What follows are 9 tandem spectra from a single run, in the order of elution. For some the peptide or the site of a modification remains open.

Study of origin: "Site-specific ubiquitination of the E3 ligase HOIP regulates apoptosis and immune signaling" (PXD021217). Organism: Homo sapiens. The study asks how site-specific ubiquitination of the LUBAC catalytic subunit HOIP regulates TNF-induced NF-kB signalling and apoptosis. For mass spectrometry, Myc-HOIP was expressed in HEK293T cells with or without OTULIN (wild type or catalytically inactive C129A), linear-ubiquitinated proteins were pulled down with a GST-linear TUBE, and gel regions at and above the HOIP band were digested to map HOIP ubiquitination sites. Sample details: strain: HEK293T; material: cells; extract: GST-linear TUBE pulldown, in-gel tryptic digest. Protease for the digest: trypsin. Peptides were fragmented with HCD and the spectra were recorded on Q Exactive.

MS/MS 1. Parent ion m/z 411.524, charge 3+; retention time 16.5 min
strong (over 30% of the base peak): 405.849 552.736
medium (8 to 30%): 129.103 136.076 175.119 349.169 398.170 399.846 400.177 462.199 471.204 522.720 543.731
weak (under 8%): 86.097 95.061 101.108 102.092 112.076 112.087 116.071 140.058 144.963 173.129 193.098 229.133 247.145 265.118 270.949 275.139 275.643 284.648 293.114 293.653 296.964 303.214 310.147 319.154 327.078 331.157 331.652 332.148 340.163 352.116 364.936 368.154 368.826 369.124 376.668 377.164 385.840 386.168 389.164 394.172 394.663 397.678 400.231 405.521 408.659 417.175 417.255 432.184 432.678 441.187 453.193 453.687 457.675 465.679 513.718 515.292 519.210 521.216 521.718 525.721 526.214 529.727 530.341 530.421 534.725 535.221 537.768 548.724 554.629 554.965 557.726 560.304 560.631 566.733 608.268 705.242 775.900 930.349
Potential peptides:
  KYEDEINKR with a calcium ion in place of two protons (+37.947 Da); the site is not settled	strong, 90%
What each peak is: {"immonium L/I": 86.097, "a1": 101.108, "immonium R-NH3": 112.087, "immonium Y": 136.076, "y1": 175.119, "internal YE-CO": 265.118, "b2-NH3": 275.139, "internal YE": 293.114, "y2": 303.214, "b5++": 352.116, "y8+++": 368.826, "y6-H2O++": 397.678, "y6-NH3++": 398.170, "y3-NH3": 400.231, "parent-H2O+++": 405.521, "parent-NH3+++": 405.849, "b6++": 408.659, "y3": 417.255, "y7-H2O++": 462.199, "b7++": 465.679, "y7++": 471.204, "b8-NH3++": 521.216, "b8-NH3++ isotope": 521.718, "b8++": 529.727, "y4": 530.341, "y8-H2O++": 543.731, "y8++": 552.736, "b7": 930.349}

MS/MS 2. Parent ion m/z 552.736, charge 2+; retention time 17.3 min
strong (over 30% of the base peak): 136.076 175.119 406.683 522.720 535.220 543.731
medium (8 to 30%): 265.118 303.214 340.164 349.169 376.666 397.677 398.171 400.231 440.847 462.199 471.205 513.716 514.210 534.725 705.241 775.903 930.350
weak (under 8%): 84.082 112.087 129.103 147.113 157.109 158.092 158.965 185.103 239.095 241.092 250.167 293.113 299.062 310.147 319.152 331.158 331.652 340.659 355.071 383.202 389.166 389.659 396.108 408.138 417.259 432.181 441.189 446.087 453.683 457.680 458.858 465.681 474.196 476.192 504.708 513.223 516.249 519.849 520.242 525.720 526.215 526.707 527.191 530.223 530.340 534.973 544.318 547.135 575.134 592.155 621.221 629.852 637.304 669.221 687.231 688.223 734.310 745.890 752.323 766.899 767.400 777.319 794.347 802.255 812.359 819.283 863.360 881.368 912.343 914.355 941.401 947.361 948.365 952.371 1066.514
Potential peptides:
  YEDEINKR plus a calcium ion in place of two protons (+37.947 Da), site not determined	strong, 90%
What each peak is: {"immonium K-NH3": 84.082, "immonium R-NH3": 112.087, "immonium Y": 136.076, "y1-H2O": 157.109, "y1-NH3": 158.092, "y1": 175.119, "a2": 265.118, "b2": 293.113, "y2": 303.214, "y5-H2O++": 340.164, "y5-NH3++": 340.659, "y5++": 349.169, "internal DE(ca)I": 396.108, "y6-H2O++": 397.677, "y6-NH3++": 398.171, "y3-NH3": 400.231, "y6++": 406.683, "b3": 408.138, "y3": 417.259, "y7-H2O++": 462.199, "b7++": 465.681, "y7++": 471.205, "y4": 530.340, "parent-H2O++": 543.731, "a4": 547.135, "b4": 575.134, "b5": 688.223, "y6-H2O": 794.347, "b6": 802.255, "y6": 812.359, "b7-H2O": 912.343, "b7": 930.350, "y7": 941.401}

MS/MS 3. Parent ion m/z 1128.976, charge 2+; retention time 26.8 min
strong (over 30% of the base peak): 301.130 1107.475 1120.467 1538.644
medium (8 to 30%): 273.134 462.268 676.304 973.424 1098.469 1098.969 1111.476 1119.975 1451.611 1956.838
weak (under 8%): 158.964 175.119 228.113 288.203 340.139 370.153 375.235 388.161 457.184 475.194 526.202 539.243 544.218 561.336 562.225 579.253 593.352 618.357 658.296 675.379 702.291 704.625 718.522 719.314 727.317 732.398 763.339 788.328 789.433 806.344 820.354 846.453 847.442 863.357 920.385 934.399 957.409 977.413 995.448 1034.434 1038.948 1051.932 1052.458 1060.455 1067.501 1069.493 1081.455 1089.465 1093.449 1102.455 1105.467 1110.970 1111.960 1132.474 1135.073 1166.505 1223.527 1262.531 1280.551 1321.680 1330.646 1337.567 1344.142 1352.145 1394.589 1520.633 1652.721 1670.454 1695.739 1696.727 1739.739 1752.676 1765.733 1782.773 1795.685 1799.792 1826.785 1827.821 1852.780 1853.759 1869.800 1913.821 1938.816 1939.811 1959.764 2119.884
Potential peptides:
  HYSSSR[+0.9840]SGGGGGGGGC[+45.9877]GGGGGVSSLR	weak, 40%
What each peak is: {"y1": 175.119, "a2": 273.134, "y2": 288.203, "b2": 301.130, "b3-H2O": 370.153, "y3": 375.235, "b3": 388.161, "b4-H2O": 457.184, "y4": 462.268, "b4": 475.194, "b5-H2O": 544.218, "y5": 561.336, "b5": 562.225, "y6": 618.357, "y7": 675.379, "b6-NH3": 702.291, "b6": 719.314, "y8": 732.398, "b7-H2O": 788.328, "b7": 806.344, "y10": 846.453, "b8": 863.357, "b9": 920.385, "b10": 977.413, "y11": 995.448, "b11": 1034.434, "y25-NH3++": 1051.932, "y12": 1052.458, "y25++": 1060.455, "parent-H2O++": 1119.975, "parent-NH3++": 1120.467, "y14": 1166.505, "y15": 1223.527, "b15": 1262.531, "y16": 1280.551, "y17": 1337.567, "y18": 1394.589, "y19": 1451.611, "y20-H2O": 1520.633, "y20": 1538.644, "y21": 1695.739, "y22-NH3": 1765.733, "y22": 1782.773, "b22": 1795.685, "y23-NH3": 1852.780, "y23": 1869.800, "y24-H2O": 1938.816, "y24-NH3": 1939.811, "y24": 1956.838, "y25": 2119.884}

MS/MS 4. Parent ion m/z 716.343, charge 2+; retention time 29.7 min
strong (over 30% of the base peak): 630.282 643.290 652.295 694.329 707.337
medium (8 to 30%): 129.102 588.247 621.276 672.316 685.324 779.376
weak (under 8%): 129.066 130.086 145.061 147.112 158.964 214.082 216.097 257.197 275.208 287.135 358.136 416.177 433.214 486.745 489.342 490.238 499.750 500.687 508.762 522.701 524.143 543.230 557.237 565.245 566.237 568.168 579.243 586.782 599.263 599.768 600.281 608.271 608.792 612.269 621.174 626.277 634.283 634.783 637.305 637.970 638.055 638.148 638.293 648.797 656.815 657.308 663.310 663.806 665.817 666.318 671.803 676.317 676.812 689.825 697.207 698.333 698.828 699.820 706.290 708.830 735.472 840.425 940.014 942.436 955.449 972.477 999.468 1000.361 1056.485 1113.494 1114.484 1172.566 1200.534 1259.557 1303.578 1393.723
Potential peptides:
  TNAENEFVTIKK with a calcium ion in place of two protons (+37.947 Da); the site is not settled	strong, 90%
What each peak is: {"y1-H2O": 129.102, "y1-NH3": 130.086, "y1": 147.112, "b2": 216.097, "y2-H2O": 257.197, "y2": 275.208, "b3": 287.135, "b4": 416.177, "y4": 489.342, "y8-H2O++": 499.750, "y8++": 508.762, "y10-NH3++": 600.281, "y10++": 608.792, "b11-H2O++": 634.283, "b11-NH3++": 634.783, "b11++": 643.290, "y11-H2O++": 656.815, "y11-NH3++": 657.308, "y11++": 665.817, "b6": 697.207, "parent-H2O++": 707.337, "y6": 735.472}

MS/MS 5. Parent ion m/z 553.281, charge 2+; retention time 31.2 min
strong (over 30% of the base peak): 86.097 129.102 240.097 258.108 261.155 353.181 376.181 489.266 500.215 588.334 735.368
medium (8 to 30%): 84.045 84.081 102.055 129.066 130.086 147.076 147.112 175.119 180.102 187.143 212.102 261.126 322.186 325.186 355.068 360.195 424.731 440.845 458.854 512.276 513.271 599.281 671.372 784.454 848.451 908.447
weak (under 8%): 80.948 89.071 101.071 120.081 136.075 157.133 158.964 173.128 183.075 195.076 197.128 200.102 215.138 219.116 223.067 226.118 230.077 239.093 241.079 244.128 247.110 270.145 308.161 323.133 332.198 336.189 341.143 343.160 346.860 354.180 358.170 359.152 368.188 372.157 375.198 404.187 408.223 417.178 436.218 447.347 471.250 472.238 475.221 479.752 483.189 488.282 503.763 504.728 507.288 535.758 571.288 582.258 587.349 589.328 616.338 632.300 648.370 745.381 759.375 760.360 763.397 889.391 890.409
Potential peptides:
  EQIM(ox)VLN(deam)NK	strong, 95%
What each peak is: {"immonium E-H2O": 84.045, "immonium K-NH3": 84.081, "immonium L/I": 86.097, "immonium Q": 101.071, "a1": 102.055, "y1-H2O": 129.102, "y1-NH3": 130.086, "y1": 147.112, "internal M(ox)V-CO": 219.116, "internal N(deam)N": 230.077, "b2-H2O": 240.097, "b2-NH3": 241.079, "y2-NH3": 244.128, "internal M(ox)V": 247.110, "b2": 258.108, "internal IM(ox)": 261.126, "y2": 261.155, "y6-CH4SO++": 336.189, "internal LN(deam)N": 343.160, "b3-H2O": 353.181, "y3-H2O": 358.170, "y3-NH3": 359.152, "internal IM(ox)V": 360.195, "y6++": 368.188, "y3": 376.181, "y7++": 424.731, "y4-NH3": 472.238, "internal M(ox)VLN(deam)": 475.221, "y4": 489.266, "b4-H2O": 500.215, "y5": 588.334, "b5-H2O": 599.281, "y6-CH4SO": 671.372, "y6": 735.368, "y7-CH4SO": 784.454, "y7": 848.451}

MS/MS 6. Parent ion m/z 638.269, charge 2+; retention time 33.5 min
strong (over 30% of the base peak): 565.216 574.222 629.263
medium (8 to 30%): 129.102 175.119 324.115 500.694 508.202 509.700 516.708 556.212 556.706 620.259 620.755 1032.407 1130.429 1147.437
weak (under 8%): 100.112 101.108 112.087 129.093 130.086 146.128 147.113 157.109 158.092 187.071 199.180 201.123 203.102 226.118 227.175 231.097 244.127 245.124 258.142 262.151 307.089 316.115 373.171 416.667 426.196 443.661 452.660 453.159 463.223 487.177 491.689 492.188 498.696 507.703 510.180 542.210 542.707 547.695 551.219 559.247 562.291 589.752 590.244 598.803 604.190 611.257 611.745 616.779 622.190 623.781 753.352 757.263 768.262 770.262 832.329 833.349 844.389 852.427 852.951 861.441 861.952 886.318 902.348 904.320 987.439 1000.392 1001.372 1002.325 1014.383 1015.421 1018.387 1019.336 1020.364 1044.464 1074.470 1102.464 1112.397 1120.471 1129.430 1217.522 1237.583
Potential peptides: unknown

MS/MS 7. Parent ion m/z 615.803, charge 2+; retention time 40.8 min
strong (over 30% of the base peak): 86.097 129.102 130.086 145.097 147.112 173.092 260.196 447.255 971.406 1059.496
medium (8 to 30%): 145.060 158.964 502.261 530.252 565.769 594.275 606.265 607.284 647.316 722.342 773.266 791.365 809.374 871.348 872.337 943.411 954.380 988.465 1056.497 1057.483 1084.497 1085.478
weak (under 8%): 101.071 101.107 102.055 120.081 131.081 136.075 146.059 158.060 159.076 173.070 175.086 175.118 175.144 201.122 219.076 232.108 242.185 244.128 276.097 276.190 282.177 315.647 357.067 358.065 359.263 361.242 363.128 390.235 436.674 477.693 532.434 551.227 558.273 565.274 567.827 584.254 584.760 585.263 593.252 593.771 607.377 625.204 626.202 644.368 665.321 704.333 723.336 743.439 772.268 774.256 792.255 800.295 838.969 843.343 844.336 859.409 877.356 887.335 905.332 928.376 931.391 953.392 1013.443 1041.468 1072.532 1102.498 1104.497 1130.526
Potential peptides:
  TGSENDFVVLK with a sodium ion in place of a proton (+21.982 Da); the site is not settled	strong, 90%
What each peak is: {"immonium L/I": 86.097, "immonium K": 101.107, "immonium F": 120.081, "y1-H2O": 129.102, "y1-NH3": 130.086, "a2": 131.081, "y1": 147.112, "b2": 159.076, "y2-H2O": 242.185, "y2": 260.196, "y3": 359.263, "y10++": 565.274, "parent-NH3++": 607.284, "b6": 626.202, "b7": 773.266, "b8": 872.337, "a9": 943.411, "b9-H2O": 953.392, "b9-NH3": 954.380, "b9": 971.406, "a10": 1056.497, "y9": 1072.532, "b10": 1084.497}

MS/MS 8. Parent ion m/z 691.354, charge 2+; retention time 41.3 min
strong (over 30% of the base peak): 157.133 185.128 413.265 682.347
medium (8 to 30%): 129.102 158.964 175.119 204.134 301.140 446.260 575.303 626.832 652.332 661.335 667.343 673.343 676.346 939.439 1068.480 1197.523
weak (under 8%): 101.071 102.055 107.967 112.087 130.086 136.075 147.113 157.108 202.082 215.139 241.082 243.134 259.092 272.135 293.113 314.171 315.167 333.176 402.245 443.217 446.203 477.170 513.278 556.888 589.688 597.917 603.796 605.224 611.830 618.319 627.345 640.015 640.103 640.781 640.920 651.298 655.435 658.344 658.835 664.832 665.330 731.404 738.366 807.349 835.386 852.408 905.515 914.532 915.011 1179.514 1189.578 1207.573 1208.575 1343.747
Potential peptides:
  EIKIEISELNR with a calcium ion in place of two protons (+37.947 Da) (unlocalised)	weak, 60%
What each peak is: {"a1": 102.055, "immonium R-NH3": 112.087, "y1-H2O": 157.108, "y1": 175.119, "a2": 215.139, "b2": 243.134, "y2-NH3": 272.135, "y3": 402.245, "y4-H2O": 513.278, "y5": 618.319, "y10++": 626.832, "b5": 651.298, "parent-H2O++": 682.347, "y6": 731.404, "b10-H2O": 1189.578}

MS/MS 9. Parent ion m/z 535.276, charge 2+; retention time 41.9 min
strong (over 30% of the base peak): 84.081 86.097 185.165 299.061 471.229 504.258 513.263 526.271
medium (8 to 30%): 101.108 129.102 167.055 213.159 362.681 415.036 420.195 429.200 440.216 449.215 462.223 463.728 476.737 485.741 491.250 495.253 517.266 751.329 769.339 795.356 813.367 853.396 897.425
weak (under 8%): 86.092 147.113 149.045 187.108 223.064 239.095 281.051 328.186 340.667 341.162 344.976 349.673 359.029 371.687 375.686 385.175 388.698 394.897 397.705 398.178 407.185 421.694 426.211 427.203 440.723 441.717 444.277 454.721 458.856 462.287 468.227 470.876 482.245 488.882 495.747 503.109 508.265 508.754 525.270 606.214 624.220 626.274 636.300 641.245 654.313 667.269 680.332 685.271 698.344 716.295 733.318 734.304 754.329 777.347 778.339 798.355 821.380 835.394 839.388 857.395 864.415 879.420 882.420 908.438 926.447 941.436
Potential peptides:
  VLDELTLTK with a calcium ion in place of two protons (+37.947 Da); the site is not settled	very weak, 25%
What each peak is: {"immonium K-NH3": 84.081, "immonium L/I": 86.097, "immonium K": 101.108, "y1-H2O": 129.102, "y1": 147.113, "a2": 185.165, "b2": 213.159, "b3": 328.186, "y6-H2O++": 362.681, "y6++": 371.687, "y7-H2O++": 420.195, "y7++": 429.200, "y4-H2O": 444.277, "y4": 462.287, "y8-H2O++": 476.737, "y8++": 485.741, "parent-H2O++": 526.271, "y7-H2O": 839.388, "y7": 857.395}